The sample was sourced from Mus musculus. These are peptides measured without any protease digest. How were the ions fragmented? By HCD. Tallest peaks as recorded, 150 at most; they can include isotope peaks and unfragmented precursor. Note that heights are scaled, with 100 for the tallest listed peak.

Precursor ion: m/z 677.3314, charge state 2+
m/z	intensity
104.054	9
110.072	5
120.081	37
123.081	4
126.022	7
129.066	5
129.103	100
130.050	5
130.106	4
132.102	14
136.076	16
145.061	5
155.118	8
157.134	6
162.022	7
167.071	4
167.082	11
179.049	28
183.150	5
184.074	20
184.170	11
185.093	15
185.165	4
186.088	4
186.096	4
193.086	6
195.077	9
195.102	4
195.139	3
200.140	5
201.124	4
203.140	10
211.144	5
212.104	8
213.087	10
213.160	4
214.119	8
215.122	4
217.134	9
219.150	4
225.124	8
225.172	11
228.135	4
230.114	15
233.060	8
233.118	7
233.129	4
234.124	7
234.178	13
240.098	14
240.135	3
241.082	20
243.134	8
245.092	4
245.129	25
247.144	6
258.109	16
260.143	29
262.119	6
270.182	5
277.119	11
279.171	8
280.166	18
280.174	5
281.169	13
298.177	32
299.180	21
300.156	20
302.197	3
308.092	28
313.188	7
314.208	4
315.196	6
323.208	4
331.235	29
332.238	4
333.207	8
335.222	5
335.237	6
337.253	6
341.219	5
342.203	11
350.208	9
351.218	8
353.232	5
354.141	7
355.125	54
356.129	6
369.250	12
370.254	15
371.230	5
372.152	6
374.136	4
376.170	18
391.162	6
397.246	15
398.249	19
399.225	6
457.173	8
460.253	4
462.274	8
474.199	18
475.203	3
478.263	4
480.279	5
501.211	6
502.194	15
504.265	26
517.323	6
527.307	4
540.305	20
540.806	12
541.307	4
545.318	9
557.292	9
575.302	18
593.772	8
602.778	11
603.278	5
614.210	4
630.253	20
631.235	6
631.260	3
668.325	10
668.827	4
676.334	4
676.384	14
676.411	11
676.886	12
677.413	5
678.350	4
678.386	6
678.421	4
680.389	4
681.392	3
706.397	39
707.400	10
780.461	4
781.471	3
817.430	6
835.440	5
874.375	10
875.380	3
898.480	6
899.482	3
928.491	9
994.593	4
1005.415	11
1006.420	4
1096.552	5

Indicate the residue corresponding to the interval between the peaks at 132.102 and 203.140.
The spacing of 71.038 matches alanine (A), whose residue mass is 71.037.

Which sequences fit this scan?
QENFEPFMKAI
Confidence: 99%

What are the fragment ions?
355.125 b3-17, 706.397 y6, 120.081 imm. F, 331.235 y3, 504.265 int PFMK, 241.082 b2-17, 630.253 b5-18, 376.170 int PFM, 575.302 int PFMKA, 258.109 b2, 502.194 b4-17, 230.114 a2, 240.098 b2-18, 132.102 y1, 602.778 b10-18(2+), 1005.415 b8-18, 707.400 y6 iso1, 874.375 b7-18, 668.325 precursor-18(2+), 203.140 y2, 104.054 imm. M, 462.274 y4, 354.141 b3-18, 817.430 y7-18, 391.162 int ENF, 501.211 b4-18, 356.129 b3-17 iso1, 372.152 b3, 631.235 b5-17, 603.278 b10-18(2+) iso1, 1096.552 y9, 835.440 y7, 314.208 y3-17, 1006.420 b8-18 iso1, 668.827 precursor-18(2+) iso1, 332.238 y3 iso1, 631.260 b5-18 iso1, 875.380 b7-18 iso1